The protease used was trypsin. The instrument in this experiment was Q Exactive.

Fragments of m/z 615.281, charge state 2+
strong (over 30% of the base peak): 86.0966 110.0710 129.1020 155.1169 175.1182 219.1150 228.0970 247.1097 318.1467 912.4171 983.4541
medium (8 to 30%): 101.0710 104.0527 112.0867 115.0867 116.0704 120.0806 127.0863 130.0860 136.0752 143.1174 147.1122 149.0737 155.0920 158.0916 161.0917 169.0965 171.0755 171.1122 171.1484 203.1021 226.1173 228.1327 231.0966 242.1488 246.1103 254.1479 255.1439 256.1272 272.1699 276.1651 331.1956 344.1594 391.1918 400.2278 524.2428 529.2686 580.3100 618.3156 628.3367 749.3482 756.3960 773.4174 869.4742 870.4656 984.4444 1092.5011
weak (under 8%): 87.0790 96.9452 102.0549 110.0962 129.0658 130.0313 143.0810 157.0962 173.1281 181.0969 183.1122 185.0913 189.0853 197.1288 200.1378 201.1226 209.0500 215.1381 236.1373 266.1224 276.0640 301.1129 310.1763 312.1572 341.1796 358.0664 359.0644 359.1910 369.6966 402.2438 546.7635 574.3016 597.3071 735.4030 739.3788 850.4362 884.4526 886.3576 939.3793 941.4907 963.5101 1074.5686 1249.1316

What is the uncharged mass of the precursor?
It comes to 1228.547 Da, via (m/z − 1.00728) × 2.

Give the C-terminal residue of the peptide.
It is arginine (R).

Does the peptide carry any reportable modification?
Yes. On the peptide: oxidation on M1.

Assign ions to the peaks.
  175.1182 y1 +R
  391.1918 y3 +TD
  618.3156 y5 +NI
  749.3482 y6 +M
  912.4171 y7 +Y
  983.4541 y8 +A
  247.1097 b2 +M[+15.9949]V
  318.1467 b3 +A
  158.0916 y1-17
  183.1122 b2-64
  254.1479 b3-64
  219.1150 a2
  86.0966 immonium L/I
  104.0527 immonium M
  112.0867 immonium R-17
  136.0752 immonium Y

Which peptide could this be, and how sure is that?
M[+15.9949]VAYMNITDR, high
Probable co-eluting peptide: STGLLQVEGAPR (2+), giving b2 189.0853, y2 272.1699, b4 359.1910, y4 400.2278, y5 529.2686, y6 628.3367, y7 756.3960, y8 869.4742